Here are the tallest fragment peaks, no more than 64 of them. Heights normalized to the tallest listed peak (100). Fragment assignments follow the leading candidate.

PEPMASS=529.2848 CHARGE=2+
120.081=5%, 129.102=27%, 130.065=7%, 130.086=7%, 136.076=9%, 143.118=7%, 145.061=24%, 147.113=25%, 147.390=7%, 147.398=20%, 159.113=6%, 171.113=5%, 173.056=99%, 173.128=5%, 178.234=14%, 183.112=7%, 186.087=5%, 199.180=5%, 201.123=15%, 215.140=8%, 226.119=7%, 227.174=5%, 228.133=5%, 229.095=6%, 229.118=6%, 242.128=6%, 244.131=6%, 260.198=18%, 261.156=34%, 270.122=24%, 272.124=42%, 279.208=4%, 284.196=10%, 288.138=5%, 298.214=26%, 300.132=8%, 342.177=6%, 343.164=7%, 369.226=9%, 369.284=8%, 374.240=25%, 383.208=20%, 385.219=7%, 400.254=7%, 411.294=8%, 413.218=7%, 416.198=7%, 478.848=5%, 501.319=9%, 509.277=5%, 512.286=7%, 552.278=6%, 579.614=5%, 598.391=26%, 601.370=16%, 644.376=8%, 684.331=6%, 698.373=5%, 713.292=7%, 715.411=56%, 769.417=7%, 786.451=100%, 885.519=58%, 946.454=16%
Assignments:
| m/z | ion |
|---|---|
| 147.11 | y1 |
| 261.16 | y2 |
| 374.24 | y3 |
| 601.37 | y5 |
| 715.41 | y6 |
| 786.45 | y7 |
| 885.52 | y8 |
| 173.06 | b1 |
| 272.12 | b2 |
| 343.16 | b3 |
| 684.33 | b6 |
| 129.10 | y1-H2O |
| 130.09 | y1-NH3 |
| 698.37 | y6-NH3 |
| 769.42 | y7-NH3 |
| 385.22 | y7-NH3²⁺ |
| 145.06 | a1 |
| 244.13 | a2 |
| 143.12 | VA-CO internal |
| 171.11 | VA internal |
| 186.09 | AN internal |
| 199.18 | IL-CO internal |
| 227.17 | IL internal |
| 228.13 | NI internal |
| 229.10 | NN internal |
| 300.13 | ANN internal |
| 342.18 | NNI internal |
| 413.22 | ANNI internal |
Top candidate: [Carbamyl]-EVANNILNK, 90%
PTMs: carbamylation on the N-terminus
Monoisotopic mass: 1056.5564 Da
Precursor error: -1.3 ppm
Intensity explained: 63%
Bonds covered: 7 of 8
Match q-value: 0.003
Measured neutral mass: 1056.555 Da
Stretches of unproven order: N5-I6

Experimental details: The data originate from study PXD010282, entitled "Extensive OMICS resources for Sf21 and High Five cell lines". Species listed for the study: Spodoptera frugiperda and Trichoplusia ni. Conditions of this sample: strain: High Five; material: cells; extract: tryptic peptides, high pH reversed-phase prefractionated; method: MaxQuant Andromeda peak list, HCD FTMS. The peptides come from proteins digested with trypsin. The software merged each recognised isotope cluster into one peak at charge 1.